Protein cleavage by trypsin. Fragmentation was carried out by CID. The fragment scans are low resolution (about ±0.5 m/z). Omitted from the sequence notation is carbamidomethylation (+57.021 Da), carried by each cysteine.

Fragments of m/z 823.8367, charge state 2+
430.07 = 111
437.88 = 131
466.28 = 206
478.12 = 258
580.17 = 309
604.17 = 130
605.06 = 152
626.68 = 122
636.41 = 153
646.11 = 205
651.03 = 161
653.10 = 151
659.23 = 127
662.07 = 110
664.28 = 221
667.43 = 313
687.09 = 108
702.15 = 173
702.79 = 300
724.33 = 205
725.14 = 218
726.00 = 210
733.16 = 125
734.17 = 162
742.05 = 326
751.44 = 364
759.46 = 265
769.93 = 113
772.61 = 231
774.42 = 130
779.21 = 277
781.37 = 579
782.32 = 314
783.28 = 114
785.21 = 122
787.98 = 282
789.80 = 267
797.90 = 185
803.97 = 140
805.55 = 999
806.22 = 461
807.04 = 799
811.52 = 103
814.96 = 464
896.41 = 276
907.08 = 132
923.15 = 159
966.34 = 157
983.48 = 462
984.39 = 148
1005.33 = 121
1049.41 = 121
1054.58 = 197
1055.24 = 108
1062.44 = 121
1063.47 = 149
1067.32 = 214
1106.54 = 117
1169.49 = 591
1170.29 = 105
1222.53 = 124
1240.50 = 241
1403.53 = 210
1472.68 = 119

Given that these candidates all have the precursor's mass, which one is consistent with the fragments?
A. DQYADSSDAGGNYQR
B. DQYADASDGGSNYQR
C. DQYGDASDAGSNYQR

Answer: B (DQYADASDGGSNYQR). b and y ions that find a matching peak: 10 for A, 18 for B and 10 for C.

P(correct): 99%
Peak labels:
m/z 1169.49: y11
m/z 781.37: y7
m/z 814.96: prec-H2O++
m/z 983.48: y9
m/z 751.44: b7
m/z 782.32: y7 isotope
m/z 667.43: y5
m/z 580.17: y4
m/z 702.79: y13++
m/z 896.41: y8
m/z 478.12: b4
m/z 1240.50: y12
m/z 664.28: b6
m/z 1067.32: b11
m/z 1403.53: y13
m/z 466.28: y3
m/z 646.11: b6-H2O
m/z 724.33: y6
m/z 1054.58: y10
m/z 734.17: b7-NH3
m/z 923.15: b9
m/z 636.41: a6
m/z 984.39: y9 isotope
m/z 733.16: b7-H2O
m/z 1222.53: y12-H2O
m/z 1049.41: b11-H2O
m/z 1472.68: b14
m/z 1170.29: y11 isotope